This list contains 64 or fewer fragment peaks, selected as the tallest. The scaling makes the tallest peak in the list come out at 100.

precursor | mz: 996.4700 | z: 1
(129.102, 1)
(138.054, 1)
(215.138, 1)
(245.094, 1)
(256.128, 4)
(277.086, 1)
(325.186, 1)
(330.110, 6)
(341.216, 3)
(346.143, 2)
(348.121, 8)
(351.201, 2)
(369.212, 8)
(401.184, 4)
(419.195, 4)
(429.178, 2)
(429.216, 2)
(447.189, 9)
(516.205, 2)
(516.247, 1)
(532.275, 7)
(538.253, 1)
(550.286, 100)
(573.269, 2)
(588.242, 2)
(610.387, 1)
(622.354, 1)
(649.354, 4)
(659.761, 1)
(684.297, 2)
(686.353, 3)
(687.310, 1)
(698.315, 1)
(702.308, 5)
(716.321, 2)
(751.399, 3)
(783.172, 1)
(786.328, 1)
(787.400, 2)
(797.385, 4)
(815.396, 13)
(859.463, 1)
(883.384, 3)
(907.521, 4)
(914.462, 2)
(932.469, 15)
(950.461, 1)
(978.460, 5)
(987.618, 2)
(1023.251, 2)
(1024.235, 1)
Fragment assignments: 550.286 -> y5+ | 932.469 -> precursor-CH4SO+ | 815.396 -> b8+ | 447.189 -> b4+ | 369.212 -> internal-PGTL | 348.121 -> b3+ | 532.275 -> y5-H2O+ | 978.460 -> precursor-H2O+ | 702.308 -> b7+ | 797.385 -> b8-H2O+ | 419.195 -> a4+ | 649.354 -> y6+ | 256.128 -> internal-PGT | 751.399 -> b8-CH4SO+ | 429.178 -> b4-H2O+ | 684.297 -> b7-H2O+ | 787.400 -> a8+ | 215.138 -> internal-TL | 277.086 -> b2+ | 325.186 -> internal-AVPG
Rank 1: EM[+15.9949]AVPGTLY
How sure: 99%
Modifications: oxidation on M2 | Monoisotopic mass: 995.4634 Da | Matched intensity: 77% | Bonds covered: 5 of 8 | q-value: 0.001 | Source protein: Phosphoinositide 3-kinase regulatory subunit 6 (PIK3R6, Q5UE93) | Position in protein: 126-134 | Neutral mass: 995.463 Da | Order taken from the database: E1-M2, P5-T7

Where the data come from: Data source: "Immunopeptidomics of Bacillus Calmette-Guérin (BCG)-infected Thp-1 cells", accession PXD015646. Sample details: organism: Homo sapiens infected with Mycobacterium bovis BCG; strain: THP-1; material: macrophage-like cells (PMA-differentiated); treatment: infection with BCG-GFP; extract: HLA class I-bound peptides (W6/32 immunoprecipitation); fraction: pooled even HPLC fractions. The peptides under study were measured in the absence of a protease digestion step. The instrument in this experiment was Orbitrap Fusion Lumos.